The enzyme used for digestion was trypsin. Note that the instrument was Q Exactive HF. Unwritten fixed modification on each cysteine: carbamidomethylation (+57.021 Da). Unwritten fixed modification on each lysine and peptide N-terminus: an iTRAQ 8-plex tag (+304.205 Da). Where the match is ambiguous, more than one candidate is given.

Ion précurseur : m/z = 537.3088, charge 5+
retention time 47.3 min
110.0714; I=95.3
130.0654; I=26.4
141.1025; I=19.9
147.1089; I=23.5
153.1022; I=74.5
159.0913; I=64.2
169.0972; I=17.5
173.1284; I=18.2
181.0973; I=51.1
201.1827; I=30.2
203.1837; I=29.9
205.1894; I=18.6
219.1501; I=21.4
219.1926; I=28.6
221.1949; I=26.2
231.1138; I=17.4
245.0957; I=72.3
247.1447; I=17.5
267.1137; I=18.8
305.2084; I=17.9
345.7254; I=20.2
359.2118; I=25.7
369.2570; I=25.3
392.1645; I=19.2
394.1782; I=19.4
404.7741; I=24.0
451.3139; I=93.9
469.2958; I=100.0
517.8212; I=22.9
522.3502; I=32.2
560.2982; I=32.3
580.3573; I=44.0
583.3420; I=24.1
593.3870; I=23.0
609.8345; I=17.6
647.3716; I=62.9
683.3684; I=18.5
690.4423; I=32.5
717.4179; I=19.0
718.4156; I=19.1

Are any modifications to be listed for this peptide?
The answer is no.

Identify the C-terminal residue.
K (lysine).

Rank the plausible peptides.
#1 KAEPMQWASLELPAAK (confident)

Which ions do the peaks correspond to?
159.0913: imm. W, 305.2084: tag ion, 345.7254: y4(2+), 369.2570: b1(2+), 404.7741: b2(2+), 451.3139: y1, 469.2958: b3(2+), 517.8212: b4(2+), 522.3502: y2, 583.3420: b5(2+), 593.3870: y3, 647.3716: b6(2+), 690.4423: y4

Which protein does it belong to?
Cysteine and histidine-rich domain-containing protein 1 (CHORDC1, A0A452EHC4), residues 306 to 321.